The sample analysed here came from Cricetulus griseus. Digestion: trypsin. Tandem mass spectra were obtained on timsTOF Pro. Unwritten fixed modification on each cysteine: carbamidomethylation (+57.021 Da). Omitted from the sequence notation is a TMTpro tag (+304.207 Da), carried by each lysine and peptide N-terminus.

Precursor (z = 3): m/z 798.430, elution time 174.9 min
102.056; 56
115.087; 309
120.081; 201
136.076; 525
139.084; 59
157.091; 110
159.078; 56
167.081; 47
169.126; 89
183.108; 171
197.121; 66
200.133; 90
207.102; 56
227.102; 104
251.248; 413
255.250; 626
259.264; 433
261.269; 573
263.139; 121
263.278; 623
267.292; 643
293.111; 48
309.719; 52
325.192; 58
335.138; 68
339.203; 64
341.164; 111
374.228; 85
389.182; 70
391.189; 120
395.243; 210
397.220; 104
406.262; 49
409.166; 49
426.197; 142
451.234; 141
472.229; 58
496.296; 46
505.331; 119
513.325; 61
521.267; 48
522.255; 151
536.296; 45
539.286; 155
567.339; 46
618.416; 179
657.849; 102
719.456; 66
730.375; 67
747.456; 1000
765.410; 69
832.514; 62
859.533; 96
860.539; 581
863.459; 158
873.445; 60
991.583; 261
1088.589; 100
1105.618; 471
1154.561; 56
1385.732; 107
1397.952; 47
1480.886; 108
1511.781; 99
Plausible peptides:
  TVLELMNPEAQLPQVYPF | 0.99
Molecular formula: C105[13C]7H174N22[15N]2O31S
Matched intensity: 38%
Bond coverage: 10 of 17
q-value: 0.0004
Neutral mass: 2392.268 Da
Cleavage: one end was not made by the enzyme
Peak identities:
102.056; 56 <imm E>
115.087; 309 <?>
120.081; 201 <imm F>
136.076; 525 <imm Y>
139.084; 59 <?>
157.091; 110 <?>
159.078; 56 <?>
167.081; 47 <?>
169.126; 89 <?>
183.108; 171 <?>
197.121; 66 <?>
200.133; 90 <?>
207.102; 56 <?>
227.102; 104 <?>
251.248; 413 <?>
255.250; 626 <?>
259.264; 433 <?>
261.269; 573 <?>
263.139; 121 <y2>
263.278; 623 <?>
267.292; 643 <?>
293.111; 48 <?>
309.719; 52 <?>
325.192; 58 <?>
335.138; 68 <?>
339.203; 64 <int QLP>
341.164; 111 <?>
374.228; 85 <?>
389.182; 70 <?>
391.189; 120 <?>
395.243; 210 <?>
397.220; 104 <?>
406.262; 49 <b1>
409.166; 49 <?>
426.197; 142 <y3>
451.234; 141 <?>
472.229; 58 <?>
496.296; 46 <?>
505.331; 119 <b2>
513.325; 61 <?>
521.267; 48 <?>
522.255; 151 <?>
536.296; 45 <?>
539.286; 155 <int PEAQL>
567.339; 46 <?>
618.416; 179 <b3>
657.849; 102 <?>
719.456; 66 <?>
730.375; 67 <?>
747.456; 1000 <b4>
765.410; 69 <?>
832.514; 62 <?>
859.533; 96 <?>
860.539; 581 <b5>
863.459; 158 <y7>
873.445; 60 <?>
991.583; 261 <b6>
1088.589; 100 <b7-17>
1105.618; 471 <b7>
1154.561; 56 <?>
1385.732; 107 <b10-17>
1397.952; 47 <?>
1480.886; 108 <?>
1511.781; 99 <?>